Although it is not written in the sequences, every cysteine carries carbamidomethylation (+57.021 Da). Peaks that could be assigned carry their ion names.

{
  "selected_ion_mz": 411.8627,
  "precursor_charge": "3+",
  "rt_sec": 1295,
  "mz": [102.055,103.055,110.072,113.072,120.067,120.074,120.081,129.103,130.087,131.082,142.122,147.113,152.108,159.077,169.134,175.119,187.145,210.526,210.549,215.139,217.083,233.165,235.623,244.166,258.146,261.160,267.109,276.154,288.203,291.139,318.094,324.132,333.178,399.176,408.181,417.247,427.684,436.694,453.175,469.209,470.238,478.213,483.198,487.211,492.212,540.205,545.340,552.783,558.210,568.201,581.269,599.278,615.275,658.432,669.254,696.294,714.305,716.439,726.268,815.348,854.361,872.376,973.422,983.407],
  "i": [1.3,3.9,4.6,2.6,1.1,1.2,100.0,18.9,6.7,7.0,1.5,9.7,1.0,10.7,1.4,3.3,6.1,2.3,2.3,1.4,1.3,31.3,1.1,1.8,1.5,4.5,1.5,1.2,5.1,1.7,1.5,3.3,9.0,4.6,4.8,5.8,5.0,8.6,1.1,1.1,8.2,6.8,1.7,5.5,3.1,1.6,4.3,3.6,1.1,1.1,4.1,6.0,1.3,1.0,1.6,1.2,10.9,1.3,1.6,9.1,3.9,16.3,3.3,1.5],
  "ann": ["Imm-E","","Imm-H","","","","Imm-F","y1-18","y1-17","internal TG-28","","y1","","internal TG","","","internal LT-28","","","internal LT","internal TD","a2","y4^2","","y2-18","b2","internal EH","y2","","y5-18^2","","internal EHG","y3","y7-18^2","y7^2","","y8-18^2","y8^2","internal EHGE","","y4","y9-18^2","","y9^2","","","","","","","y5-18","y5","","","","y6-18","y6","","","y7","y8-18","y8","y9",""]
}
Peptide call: FLTGTDEHGEK
Reliability: 0.99
Modifications: none; Molecular formula: C53H80N14O20; Calculated mass: 1232.5673 Da; Explained intensity: 84%; Protein match: Methionine--tRNA ligase (metG, Q181D9); Location: 46-56

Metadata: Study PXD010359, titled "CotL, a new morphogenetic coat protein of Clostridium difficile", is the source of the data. The analysed material came from Clostridioides difficile 630. Experimental condition: strain: 630; material: spores; extract: total spore proteins, urea 8 M. Proteins were proteolysed with trypsin. The fragmentation method was HCD, and the measurements were made on Q Exactive HF.